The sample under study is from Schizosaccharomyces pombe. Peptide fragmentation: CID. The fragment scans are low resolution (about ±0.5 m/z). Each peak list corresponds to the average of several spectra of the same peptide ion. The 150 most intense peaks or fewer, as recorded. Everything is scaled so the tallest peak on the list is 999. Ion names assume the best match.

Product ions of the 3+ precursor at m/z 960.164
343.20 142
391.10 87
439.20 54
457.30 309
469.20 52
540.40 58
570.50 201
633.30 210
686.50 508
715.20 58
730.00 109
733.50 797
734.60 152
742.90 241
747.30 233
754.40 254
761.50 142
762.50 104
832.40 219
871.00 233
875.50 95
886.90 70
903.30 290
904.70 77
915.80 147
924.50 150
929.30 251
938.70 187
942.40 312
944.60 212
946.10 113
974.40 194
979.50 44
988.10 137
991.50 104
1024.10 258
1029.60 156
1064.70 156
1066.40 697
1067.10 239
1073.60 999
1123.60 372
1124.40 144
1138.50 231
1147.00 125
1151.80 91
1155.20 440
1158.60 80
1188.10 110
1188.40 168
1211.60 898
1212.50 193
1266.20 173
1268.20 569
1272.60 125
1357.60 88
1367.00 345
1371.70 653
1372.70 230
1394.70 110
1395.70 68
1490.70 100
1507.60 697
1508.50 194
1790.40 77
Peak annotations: 343.20 y3; 439.20 y4-H2O; 457.30 y4; 570.50 y5; 633.30 b5; 686.50 y13++; 715.20 y6-H2O; 733.50 y6; 734.60 y6 isotope; 742.90 y14++; 747.30 b6; 754.40 b12++; 832.40 y7; 871.00 y16++; 903.30 y8 or b15++; 944.60 y17++; 974.40 y9 or b8-NH3; 979.50 b17-H2O++; 991.50 b8; 1024.10 b18++; 1064.70 b19-H2O++; 1066.40 y19++; 1073.60 y10; 1123.60 y20++; 1138.50 b9; 1155.20 b20++; 1188.40 y21++; 1211.60 b21++; 1357.60 b24-H2O++; 1367.00 b24++; 1371.70 y13; 1372.70 y13 isotope; 1394.70 b11; 1395.70 b11 isotope; 1507.60 b12; 1508.50 b12 isotope
Candidate: DQLFENPFFQQLPSNVAAVYLNPVK, probability 99%
Modifications: none
Protein match: Small ribosomal subunit protein uS10m (rsm10, O60186)
Organism: Schizosaccharomyces pombe
Residues the ladder does not order: D1-F4, P7-F8, P13-N15, V16-A18, P23-V24